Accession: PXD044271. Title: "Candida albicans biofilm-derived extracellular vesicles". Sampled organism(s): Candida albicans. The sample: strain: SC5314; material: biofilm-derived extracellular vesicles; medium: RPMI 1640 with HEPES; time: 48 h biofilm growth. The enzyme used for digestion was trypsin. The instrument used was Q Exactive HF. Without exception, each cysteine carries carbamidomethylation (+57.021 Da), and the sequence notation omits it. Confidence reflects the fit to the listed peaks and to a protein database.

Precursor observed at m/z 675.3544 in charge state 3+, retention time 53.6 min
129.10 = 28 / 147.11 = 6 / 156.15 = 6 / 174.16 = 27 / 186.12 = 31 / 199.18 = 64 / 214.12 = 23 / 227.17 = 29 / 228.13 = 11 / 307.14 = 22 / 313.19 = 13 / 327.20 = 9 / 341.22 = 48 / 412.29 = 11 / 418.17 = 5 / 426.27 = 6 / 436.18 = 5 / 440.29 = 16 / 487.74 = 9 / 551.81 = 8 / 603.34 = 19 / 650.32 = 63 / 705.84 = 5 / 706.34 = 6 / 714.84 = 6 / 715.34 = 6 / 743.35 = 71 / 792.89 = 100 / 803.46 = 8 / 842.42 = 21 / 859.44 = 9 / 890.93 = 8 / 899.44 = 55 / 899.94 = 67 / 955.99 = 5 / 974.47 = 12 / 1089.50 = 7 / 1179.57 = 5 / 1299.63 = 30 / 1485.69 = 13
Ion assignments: 147.11 = y1 +K, 307.14 = y2 +C, 436.18 = y3 +E, 859.44 = y7, 974.47 = y8 +D, 487.74 = y8^2, 1089.50 = y9 +D, 1299.63 = y11 +PI, 650.32 = y11^2, 714.84 = y12^2 +E, 1485.69 = y13 +G, 743.35 = y13^2, 792.89 = y14^2 +V, 842.42 = y15^2 +V, 899.44 = y16^2 +N, 955.99 = y17^2 +I, 227.17 = b2 +II, 341.22 = b3 +N, 440.29 = b4 +V, 129.10 = y1-H2O, 418.17 = y3-H2O, 705.84 = y12-H2O^2, 890.93 = y16-NH3^2, 199.18 = a2, 412.29 = a4, 186.12 = int. NV-CO, 214.12 = int. NV, 228.13 = int. IN, 313.19 = int. NVV, 327.20 = int. INV, 426.27 = int. INVV, 706.34 = y12-H2O^2+i, 715.34 = y12^2+i, 899.94 = y16^2+i
Ranked matches:
  IINVVGEPIDDRGPIECK (99%)
Mods: only the fixed ones
Formula: C87H146N24O29S
Matched intensity: 92%
Residues the ladder does not order: P8-I9, R12-I15